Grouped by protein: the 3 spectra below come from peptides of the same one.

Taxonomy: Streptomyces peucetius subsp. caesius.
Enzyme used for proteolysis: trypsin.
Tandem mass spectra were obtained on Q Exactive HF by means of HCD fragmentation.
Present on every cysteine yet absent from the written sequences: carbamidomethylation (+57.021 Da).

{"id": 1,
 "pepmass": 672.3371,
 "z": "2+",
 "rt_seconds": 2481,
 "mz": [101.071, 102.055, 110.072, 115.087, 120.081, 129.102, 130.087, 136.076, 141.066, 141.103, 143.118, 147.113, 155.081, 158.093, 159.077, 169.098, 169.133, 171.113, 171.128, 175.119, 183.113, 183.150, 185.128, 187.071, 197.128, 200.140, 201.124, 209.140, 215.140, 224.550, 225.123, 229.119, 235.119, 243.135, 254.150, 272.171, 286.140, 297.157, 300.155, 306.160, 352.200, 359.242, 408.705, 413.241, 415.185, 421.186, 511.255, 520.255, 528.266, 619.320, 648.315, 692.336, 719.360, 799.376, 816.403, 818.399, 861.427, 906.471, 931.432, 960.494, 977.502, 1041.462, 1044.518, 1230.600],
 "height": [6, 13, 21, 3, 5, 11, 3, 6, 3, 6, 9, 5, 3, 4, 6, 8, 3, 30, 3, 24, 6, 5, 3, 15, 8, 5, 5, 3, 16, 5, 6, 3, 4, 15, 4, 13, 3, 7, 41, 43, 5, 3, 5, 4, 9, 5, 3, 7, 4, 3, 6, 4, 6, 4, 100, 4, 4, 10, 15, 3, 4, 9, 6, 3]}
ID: LGELDPAQVDMR
Estimated confidence: 99%
Annotated peaks:
mz,ion
101.071,immonium Q
102.055,immonium E
141.103,int. PA-CO
143.118,a2
158.093,y1-NH3
159.077,int. GE-CO
169.098,int. PA
171.113,b2
175.119,y1
187.071,int. GE
201.124,int. LD-CO
215.140,int. EL-CO
225.123,int. EL-H2O
229.119,int. LD
243.135,int. EL
297.157,int. PAQ
300.155,b3
306.160,y2
408.705,y7++
413.241,b4
415.185,int. GELD
421.186,y3
511.255,int. PAQVD
520.255,y4
528.266,b5
648.315,y5
799.376,y7-NH3
816.403,y7
931.432,y8
1044.518,y9

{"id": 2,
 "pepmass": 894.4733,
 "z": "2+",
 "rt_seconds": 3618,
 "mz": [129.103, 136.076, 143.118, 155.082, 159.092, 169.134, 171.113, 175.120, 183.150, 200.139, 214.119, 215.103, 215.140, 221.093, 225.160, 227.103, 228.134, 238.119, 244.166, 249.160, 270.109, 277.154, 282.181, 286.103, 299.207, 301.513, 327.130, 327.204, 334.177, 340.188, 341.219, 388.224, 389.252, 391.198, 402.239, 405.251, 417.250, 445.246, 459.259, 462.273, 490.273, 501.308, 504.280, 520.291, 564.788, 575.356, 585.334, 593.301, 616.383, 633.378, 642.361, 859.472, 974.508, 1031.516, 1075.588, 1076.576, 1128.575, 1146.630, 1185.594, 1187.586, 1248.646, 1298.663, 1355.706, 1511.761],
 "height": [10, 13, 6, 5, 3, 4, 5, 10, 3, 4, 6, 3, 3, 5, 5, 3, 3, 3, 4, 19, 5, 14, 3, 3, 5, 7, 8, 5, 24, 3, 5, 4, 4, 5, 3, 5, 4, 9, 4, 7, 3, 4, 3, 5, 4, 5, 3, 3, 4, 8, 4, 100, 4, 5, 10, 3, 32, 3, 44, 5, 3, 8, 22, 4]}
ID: LYGVGLGPGDPELMTLR
Estimated confidence: 99%
Annotated peaks:
mz,ion
136.076,immonium Y
143.118,int. GL-CO
155.082,int. GP
171.113,int. GL
175.120,y1
214.119,int. GVG
215.140,int. TL
221.093,int. YG
227.103,int. PE
228.134,int. GLG
249.160,a2
270.109,int. PGD
277.154,b2
327.130,int. GPGD
327.204,int. GVGL
334.177,b3
340.188,int. PEL
389.252,y3
462.273,a5
490.273,b5
520.291,y4
564.788,y10++
585.334,b6-H2O
593.301,y11++
633.378,y5
642.361,b7-H2O
859.472,y7
974.508,y8
1031.516,y9
1128.575,y10
1185.594,y11
1298.663,y12
1355.706,y13

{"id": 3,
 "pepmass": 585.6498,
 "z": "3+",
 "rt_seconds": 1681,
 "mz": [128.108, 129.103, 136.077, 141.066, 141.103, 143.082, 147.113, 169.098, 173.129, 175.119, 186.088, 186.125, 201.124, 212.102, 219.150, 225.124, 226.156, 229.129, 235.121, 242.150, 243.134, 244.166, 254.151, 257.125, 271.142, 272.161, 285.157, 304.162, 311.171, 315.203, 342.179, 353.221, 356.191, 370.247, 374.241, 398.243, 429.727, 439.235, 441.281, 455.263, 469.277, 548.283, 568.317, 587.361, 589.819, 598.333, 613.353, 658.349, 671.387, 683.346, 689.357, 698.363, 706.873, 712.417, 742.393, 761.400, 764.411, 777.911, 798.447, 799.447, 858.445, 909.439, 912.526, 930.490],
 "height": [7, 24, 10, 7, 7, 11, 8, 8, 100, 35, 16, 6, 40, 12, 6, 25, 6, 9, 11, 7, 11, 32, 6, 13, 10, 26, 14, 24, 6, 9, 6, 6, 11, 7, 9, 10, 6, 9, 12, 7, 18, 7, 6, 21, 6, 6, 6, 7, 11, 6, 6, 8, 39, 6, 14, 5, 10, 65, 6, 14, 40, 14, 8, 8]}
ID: SIAAPHLRPEHIEER
Estimated confidence: 99%
Annotated peaks:
mz,ion
141.103,int. AP-CO
143.082,int. AA
169.098,int. AP
173.129,a2
175.119,y1
201.124,b2
225.124,int. IE-H2O
235.121,int. PH
243.134,int. IE
244.166,a3
254.151,b3-H2O
272.161,b3
304.162,y2
342.179,y5++
353.221,int. IAAP
589.819,y9++
658.349,y10++
683.346,y5
698.363,y11-NH3++
706.873,y11++
742.393,y12++
777.911,y13++
909.439,y7

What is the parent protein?
Precorrin-2 C(20)-methyltransferase (OGH68_10415, A0ABY6I7B5).

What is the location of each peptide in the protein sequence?
LYGVGLGPGDPELMTLR (9-25), SIAAPHLRPEHIEER (50-64), LGELDPAQVDMR (457-468).

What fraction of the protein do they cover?
A total of 44 of 498 residues (9%).